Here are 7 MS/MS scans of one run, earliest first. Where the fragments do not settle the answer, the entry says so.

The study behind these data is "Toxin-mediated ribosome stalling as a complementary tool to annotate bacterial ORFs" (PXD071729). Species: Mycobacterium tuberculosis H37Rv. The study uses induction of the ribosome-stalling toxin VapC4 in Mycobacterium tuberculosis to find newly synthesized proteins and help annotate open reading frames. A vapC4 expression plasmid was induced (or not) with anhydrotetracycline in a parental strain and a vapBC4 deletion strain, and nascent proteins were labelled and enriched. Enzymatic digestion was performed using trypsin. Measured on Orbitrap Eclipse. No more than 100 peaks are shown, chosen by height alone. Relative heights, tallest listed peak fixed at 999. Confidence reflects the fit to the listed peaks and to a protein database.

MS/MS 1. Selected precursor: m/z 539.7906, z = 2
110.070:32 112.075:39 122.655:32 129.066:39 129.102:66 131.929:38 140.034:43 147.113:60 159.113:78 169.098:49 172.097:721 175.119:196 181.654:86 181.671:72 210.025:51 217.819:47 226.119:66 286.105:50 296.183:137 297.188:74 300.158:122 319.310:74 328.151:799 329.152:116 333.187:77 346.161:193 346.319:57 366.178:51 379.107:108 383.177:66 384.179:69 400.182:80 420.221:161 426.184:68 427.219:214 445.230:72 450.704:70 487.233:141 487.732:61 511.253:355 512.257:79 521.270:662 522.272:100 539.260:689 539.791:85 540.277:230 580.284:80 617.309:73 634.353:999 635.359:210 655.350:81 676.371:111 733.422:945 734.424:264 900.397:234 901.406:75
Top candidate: unknown

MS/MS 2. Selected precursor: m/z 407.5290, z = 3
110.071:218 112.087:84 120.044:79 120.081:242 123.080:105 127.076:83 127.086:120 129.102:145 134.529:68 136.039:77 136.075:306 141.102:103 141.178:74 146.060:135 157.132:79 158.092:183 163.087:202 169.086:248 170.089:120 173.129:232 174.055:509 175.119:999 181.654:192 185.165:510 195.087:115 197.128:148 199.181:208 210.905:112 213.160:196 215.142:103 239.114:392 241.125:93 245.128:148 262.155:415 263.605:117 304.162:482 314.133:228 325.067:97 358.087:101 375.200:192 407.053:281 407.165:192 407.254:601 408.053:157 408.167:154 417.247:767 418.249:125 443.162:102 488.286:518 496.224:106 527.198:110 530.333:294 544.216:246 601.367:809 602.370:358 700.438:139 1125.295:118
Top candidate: none found

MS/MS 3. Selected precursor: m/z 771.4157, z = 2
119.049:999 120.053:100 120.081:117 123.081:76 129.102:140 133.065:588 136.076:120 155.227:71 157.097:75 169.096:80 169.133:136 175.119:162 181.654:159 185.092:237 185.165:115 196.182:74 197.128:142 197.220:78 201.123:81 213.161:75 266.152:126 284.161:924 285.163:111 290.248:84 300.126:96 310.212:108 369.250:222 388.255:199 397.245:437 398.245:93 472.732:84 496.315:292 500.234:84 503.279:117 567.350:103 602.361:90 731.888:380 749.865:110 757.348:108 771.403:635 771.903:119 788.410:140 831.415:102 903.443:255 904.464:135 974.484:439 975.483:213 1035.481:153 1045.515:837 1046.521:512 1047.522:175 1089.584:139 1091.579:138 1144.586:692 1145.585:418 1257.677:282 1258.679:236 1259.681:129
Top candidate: unknown

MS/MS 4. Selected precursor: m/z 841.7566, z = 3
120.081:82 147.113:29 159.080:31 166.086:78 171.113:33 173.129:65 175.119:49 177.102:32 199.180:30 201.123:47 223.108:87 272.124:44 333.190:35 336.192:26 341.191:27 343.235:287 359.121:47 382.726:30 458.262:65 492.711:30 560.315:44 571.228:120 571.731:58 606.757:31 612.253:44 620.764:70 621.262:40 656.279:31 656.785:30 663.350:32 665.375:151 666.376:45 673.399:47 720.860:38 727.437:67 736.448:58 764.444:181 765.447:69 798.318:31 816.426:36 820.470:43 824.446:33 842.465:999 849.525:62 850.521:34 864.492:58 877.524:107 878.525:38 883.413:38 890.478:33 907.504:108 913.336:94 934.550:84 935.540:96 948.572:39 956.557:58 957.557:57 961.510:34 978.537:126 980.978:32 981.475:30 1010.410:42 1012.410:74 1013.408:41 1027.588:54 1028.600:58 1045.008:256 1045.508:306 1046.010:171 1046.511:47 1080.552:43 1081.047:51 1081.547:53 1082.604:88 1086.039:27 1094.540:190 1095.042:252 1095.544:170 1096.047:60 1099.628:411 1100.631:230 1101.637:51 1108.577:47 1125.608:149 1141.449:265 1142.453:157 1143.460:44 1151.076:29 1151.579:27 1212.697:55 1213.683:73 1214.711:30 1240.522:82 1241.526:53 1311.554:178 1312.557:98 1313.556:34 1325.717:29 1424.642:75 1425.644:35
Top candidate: no reliable match

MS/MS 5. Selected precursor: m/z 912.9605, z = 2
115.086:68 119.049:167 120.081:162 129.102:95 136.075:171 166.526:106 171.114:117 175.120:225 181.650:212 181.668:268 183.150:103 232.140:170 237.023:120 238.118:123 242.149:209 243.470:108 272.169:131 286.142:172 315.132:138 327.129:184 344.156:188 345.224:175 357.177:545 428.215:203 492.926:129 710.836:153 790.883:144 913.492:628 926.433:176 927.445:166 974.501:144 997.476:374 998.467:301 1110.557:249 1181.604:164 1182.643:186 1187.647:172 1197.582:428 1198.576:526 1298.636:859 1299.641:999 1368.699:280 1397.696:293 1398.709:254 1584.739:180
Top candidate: GEQLAKRC[+57.0215]EEHLAGAR (confidence 0.50)
Fragment matches:
| m/z | ion |
|---|---|
| 175.120 | y1 |
| 315.132 | b3 |
| 428.215 | b4 |
| 926.433 | b8-NH3 |
| 927.445 | b8-NH3 13C |
| 1198.576 | y10 |
| 1397.696 | y12 |
| 1398.709 | y12 13C |

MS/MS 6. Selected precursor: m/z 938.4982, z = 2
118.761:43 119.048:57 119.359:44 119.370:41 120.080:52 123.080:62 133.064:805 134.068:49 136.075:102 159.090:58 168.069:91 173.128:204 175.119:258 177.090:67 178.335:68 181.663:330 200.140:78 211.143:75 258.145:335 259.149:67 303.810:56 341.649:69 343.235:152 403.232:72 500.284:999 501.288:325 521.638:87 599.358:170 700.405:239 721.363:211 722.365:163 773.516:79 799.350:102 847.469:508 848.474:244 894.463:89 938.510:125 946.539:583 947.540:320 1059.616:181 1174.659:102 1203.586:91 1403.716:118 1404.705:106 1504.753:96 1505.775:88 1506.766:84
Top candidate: unidentified

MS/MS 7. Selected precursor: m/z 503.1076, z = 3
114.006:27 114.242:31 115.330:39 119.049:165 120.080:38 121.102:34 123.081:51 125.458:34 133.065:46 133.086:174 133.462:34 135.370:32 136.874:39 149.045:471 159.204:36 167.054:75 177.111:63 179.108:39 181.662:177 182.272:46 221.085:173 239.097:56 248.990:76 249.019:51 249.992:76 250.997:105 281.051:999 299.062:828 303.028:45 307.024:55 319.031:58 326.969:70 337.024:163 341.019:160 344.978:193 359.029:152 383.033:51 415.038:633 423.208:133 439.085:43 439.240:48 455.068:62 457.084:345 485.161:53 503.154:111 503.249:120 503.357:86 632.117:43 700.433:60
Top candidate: unknown